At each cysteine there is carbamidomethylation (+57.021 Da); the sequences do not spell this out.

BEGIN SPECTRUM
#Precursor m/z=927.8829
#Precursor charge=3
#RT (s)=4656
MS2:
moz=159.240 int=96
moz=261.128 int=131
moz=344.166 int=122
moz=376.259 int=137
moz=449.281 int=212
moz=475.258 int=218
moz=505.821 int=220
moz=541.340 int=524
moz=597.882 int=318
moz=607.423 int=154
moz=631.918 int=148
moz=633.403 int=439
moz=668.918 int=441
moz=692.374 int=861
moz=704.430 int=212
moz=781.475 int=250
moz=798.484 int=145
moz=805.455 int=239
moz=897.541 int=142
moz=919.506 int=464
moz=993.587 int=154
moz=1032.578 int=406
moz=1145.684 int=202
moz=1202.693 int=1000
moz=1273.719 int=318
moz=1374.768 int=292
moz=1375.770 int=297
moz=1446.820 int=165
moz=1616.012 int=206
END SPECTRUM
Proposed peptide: IM(ox)TIPLIVLAIAAATAGLLNLPYSGLR
ID confidence: fairly high
Elemental formula: C129H221N31O34S
Mass error: +1.1 ppm
Intensity explained: 57%
Cleavages seen: 12 of 26
Protein's organism: Ferrimicrobium acidiphilum
Precursor neutral mass: 2780.627 Da
Order not fixed by the main ion series: I1-M2, T3-I4, P5-I7, L9-A14, P22-R27
Ion assignments:
1202.693	y11
692.374	y6
919.506	y8
1032.578	y9
1273.719	y12
1375.770	y13 M+1
1374.768	y13
805.455	y7
475.258	b4
1145.684	y10
798.484	b7
897.541	b8
261.128	b2
344.166	b3-H2O

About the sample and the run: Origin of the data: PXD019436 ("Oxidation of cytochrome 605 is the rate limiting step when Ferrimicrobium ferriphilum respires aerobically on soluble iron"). This one is from Ferrimicrobium acidiphilum DSM 19497. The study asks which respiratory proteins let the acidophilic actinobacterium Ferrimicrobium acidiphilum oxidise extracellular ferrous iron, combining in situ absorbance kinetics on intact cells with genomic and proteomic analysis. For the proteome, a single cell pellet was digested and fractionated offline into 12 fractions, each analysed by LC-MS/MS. Recorded for this sample: strain: DSM 19497; material: cells. The proteins had been digested by trypsin. Instrument and fragmentation method: Orbitrap Fusion, HCD.